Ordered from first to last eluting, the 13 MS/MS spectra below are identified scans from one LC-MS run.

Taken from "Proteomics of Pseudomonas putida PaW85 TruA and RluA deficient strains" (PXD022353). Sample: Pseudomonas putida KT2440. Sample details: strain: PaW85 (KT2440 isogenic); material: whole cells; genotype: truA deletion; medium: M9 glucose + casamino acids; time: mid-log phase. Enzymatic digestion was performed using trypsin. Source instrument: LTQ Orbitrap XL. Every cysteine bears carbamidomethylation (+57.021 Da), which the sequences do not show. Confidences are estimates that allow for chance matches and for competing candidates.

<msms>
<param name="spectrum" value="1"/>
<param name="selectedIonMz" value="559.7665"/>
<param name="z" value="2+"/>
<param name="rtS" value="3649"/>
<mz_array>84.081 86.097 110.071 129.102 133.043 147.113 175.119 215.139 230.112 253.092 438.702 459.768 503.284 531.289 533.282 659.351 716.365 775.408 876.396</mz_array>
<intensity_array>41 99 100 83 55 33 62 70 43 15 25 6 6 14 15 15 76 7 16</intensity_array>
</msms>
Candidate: ELCGGADLQR - 85%; EICGGADLQR - 15%
Source protein: SPOR domain-containing protein (PP_2449, Q88K43) | Position in protein: 93-102 | Precursor neutral mass: 1117.518 Da
Fragment ions (top candidate):
y1 +R	175.119
y4 +DLQ	531.289
y6 +GA	659.351
y7 +G	716.365
y8 +C	876.396
y8^2	438.702
a2	215.139
imm L/I	86.097
imm C(cam)	133.043

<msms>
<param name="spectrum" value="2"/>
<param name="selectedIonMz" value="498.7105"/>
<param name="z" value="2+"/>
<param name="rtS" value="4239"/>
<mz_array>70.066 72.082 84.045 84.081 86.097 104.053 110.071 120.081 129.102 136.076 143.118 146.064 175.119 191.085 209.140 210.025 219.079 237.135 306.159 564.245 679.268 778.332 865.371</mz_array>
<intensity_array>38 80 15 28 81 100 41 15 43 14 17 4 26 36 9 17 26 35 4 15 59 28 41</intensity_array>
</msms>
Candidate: MSVDEEMR - 99%
Source protein: Chromosome partition protein Smc (smc, Q88F23) | Position in protein: 860-867 | Precursor neutral mass: 995.406 Da
Fragment ions:
y1 +R	175.119
y2 +M	306.159
y4 +EE	564.245
y5 +D	679.268
y6 +V	778.332
y7 +S	865.371
b2 +MS	219.079
a2	191.085
imm V	72.082
imm E-H2O	84.045
imm M	104.053

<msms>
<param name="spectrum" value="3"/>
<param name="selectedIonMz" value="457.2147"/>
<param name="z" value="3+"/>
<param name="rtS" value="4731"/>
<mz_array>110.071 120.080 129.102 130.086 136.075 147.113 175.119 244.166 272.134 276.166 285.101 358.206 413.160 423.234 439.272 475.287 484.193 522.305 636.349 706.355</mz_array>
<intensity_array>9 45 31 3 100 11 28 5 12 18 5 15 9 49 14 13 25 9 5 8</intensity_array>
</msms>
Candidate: M[Oxidation]HQAYSNVFTR - 99%
Source protein: Proline--tRNA ligase (proS, Q88NK2) | Position in protein: 177-187 | Precursor neutral mass: 1368.622 Da
Fragment ions:
y1 +R	175.119
y2 +T	276.166
y3 +F	423.234
y4 +V	522.305
y5 +N	636.349
b2 +M[Oxidation]H	285.101
b3 +Q	413.160
b4 +A	484.193
y6-NH3	706.355
imm H	110.071
imm F	120.080
imm Y	136.075

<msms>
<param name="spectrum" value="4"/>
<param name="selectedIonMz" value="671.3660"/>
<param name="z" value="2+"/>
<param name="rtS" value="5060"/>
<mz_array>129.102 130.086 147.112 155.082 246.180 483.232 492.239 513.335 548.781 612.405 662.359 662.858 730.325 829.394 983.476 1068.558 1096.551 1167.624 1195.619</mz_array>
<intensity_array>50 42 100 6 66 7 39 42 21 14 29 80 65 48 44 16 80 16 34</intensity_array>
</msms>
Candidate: QAAMRGDVPGLVK - 90%
Source protein: Small ribosomal subunit protein uS14 (rpsN, Q88QM2) | Position in protein: 86-98 | Precursor neutral mass: 1340.717 Da
Fragment ions:
y1 +K	147.112
y2 +V	246.180
y5 +PGL	513.335
y6 +V	612.405
b7	730.325
b8 +V	829.394
b10 +PG	983.476
b10^2	492.239
b11 +L	1096.551
b11^2	548.781
b12 +V	1195.619
y1-H2O	129.102
y1-NH3	130.086
b10-H2O^2	483.232
a11	1068.558
a12	1167.624
precursor-H2O^2	662.359
precursor-NH3^2	662.858
int. PG	155.082

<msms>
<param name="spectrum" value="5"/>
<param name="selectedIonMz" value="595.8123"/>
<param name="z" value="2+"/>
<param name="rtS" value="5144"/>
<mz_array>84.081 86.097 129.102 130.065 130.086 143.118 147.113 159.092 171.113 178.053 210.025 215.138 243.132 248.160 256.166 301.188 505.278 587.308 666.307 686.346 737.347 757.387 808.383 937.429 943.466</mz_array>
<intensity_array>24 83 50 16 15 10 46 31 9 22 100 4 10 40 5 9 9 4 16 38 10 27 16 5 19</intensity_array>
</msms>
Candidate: RTAELDAWTK - 90%
Source protein: 2-ketoaldonate reductase / hydroxypyruvate/glyoxylate reductase (ghrB, Q88NF1) | Position in protein: 117-126 | Precursor neutral mass: 1189.610 Da
Fragment ions:
y1 +K	147.113
y2 +T	248.160
y4 +AW	505.278
b6	686.346
b7 +A	757.387
b8 +W	943.466
y1-H2O	129.102
y1-NH3	130.086
int. EL-CO	215.138
int. EL	243.132
imm K-NH3	84.081
imm L/I	86.097
imm W	159.092

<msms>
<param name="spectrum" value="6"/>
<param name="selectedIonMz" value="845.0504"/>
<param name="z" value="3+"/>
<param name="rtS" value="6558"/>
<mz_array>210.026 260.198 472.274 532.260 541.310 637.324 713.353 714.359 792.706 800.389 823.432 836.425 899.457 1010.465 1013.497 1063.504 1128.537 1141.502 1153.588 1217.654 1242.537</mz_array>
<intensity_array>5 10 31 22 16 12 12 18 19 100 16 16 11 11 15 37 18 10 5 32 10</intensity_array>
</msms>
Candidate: INDQGRYYMTYDNVSGDHSGLK - 90%
Source protein: Outer membrane protein H1 (oprH, Q88NM2) | Position in protein: 72-93 | Precursor neutral mass: 2532.129 Da
Fragment ions:
y2 +LK	260.198
y5 +HSG	541.310
y7 +GD	713.353
y8 +S	800.389
y9 +V	899.457
y10 +N	1013.497
y11 +D	1128.537
b8	1010.465
b9 +M	1141.502
b10 +T	1242.537

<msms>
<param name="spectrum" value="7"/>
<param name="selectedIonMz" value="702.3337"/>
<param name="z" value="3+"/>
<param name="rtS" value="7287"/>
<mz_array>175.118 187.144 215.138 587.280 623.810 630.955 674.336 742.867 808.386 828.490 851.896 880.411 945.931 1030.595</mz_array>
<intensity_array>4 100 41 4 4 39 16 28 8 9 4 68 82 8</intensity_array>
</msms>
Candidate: TLMGSMHTGLEERPGGFER - 90%
Source protein: 2,4-dienoyl-CoA reductase (fadH, Q88LC7) | Position in protein: 39-57 | Precursor neutral mass: 2103.979 Da
Fragment ions:
y1 +R	175.118
y11^2	623.810
y12^2 +T	674.336
y13^2 +H	742.867
y14^2 +M	808.386
y15^2 +S	851.896
y16^2 +G	880.411
y16^3	587.280
y17^2 +M	945.931
y17^3	630.955
b2 +TL	215.138
a2	187.144

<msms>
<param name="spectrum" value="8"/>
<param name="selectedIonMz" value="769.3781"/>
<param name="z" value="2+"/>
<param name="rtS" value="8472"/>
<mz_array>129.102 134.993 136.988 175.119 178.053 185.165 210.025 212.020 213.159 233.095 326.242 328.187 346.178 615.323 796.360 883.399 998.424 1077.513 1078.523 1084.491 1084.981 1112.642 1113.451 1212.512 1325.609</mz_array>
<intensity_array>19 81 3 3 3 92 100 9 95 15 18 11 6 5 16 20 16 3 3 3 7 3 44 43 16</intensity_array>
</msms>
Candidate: VLIVDDSPTEMYR - 99%
Source protein: Protein PilH (pilH, Q88D37) | Position in protein: 4-16 | Precursor neutral mass: 1536.742 Da
Fragment ions:
y1 +R	175.119
y6	796.360
y7 +S	883.399
y8 +D	998.424
y9 +D	1113.451
y10 +V	1212.512
y11 +I	1325.609
b2 +VL	213.159
b3 +I	326.242
a2	185.165
int. IVD	328.187

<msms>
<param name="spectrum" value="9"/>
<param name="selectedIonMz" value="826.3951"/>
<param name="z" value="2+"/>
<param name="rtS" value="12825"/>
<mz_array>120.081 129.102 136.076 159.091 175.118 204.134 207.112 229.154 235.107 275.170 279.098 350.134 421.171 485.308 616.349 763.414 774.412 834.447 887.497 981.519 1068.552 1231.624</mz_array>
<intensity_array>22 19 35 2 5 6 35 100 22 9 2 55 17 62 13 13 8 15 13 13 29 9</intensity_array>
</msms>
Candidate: AYDAYSFAFMPLAGK - 99%
Source protein: Ubiquinone/menaquinone biosynthesis C-methyltransferase UbiE (ubiE, Q88D17) | Position in protein: 187-201 | Precursor neutral mass: 1650.776 Da
Fragment ions:
y2 +GK	204.134
y3 +A	275.170
y5 +PL	485.308
y6 +M	616.349
y7 +F	763.414
y8 +A	834.447
y9 +F	981.519
y10 +S	1068.552
y11 +Y	1231.624
b2 +AY	235.107
b3 +D	350.134
b4 +A	421.171
y1-H2O	129.102
a2	207.112
int. YD	279.098
imm F	120.081
imm Y	136.076

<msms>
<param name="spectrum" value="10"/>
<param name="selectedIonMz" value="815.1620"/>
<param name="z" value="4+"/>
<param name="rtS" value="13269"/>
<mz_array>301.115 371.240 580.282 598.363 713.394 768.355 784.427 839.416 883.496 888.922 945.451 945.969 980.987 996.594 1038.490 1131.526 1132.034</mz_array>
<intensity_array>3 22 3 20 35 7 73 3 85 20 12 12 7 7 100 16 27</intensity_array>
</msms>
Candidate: AGEVLFSPSHHQVNASDLADWIVADNLPVR - 90%
Source protein: 7-carboxy-7-deazaguanine synthase (queE, Q88NI4) | Position in protein: 170-199 | Precursor neutral mass: 3256.619 Da
Fragment ions:
y3 +PVR	371.240
y5 +NL	598.363
y6 +D	713.394
y7 +A	784.427
y8 +V	883.496
y9 +I	996.594
b17^2	888.922
b18^2 +L	945.451
b19^2 +A	980.987
b20^2 +D	1038.490
b21^2 +W	1131.526
int. ADN	301.115
b21^2 13C	1132.034

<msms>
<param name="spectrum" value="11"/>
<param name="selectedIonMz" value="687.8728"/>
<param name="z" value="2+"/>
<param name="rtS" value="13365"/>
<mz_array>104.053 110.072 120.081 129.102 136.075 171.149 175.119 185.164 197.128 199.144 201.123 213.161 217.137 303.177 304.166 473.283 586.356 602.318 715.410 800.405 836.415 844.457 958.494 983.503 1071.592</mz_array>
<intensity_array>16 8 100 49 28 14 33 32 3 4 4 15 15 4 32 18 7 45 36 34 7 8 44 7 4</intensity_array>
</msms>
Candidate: VGFLNELEGLAGR - 99%
Source protein: von Willebrand factor type A domain protein (PP_2029, Q88LA6) | Position in protein: 35-47 | Precursor neutral mass: 1373.731 Da
Fragment ions:
y1 +R	175.119
y3 +AG	303.177
y5 +GL	473.283
y7 +LE	715.410
y8 +E	844.457
y9 +N	958.494
b3 +VGF	304.166
a2	129.102
imm F	120.081

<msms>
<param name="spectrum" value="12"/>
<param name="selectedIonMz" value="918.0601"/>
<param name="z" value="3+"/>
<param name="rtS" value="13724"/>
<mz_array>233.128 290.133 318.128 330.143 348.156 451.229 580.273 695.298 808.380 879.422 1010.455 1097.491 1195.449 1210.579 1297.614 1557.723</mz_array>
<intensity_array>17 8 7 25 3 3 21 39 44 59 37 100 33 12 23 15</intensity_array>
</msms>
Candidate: MWSAACSSGQEPYSISMAIDEFER - 90%
Source protein: Chemotaxis protein methyltransferase Cher2 (cheR2, Q88ER1) | Position in protein: 106-129 | Precursor neutral mass: 2751.158 Da
Fragment ions:
y3 +FER	451.229
y4 +E	580.273
y5 +D	695.298
y5^2	348.156
y6 +I	808.380
y7 +A	879.422
y8 +M	1010.455
y9 +S	1097.491
y10 +I	1210.579
y11 +S	1297.614
y13 +PY	1557.723
b2 +MW	318.128
b11	1195.449
a2	290.133

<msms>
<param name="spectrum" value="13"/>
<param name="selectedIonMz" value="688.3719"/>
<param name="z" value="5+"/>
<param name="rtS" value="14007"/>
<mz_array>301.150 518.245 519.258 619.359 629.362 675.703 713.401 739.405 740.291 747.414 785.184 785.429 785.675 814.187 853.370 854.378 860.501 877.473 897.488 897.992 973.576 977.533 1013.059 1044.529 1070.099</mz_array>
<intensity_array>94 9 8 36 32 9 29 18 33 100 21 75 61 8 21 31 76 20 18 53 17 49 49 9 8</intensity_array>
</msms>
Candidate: GKDPSPKDYQALLASIAGRPDFHLIQTVMLR - 90%
Source protein: Ribonuclease R (rnr, Q88DE6) | Position in protein: 525-555 | Precursor neutral mass: 3436.823 Da
Fragment ions:
y5	619.359
y6 +Q	747.414
y7 +I	860.501
y8 +L	973.576
y10^2 +FH	629.362
y15^2	877.473
y17^2 +SI	977.533
y18^2 +A	1013.059
y18^3	675.703
y19^3 +L	713.401
b3 +GKD	301.150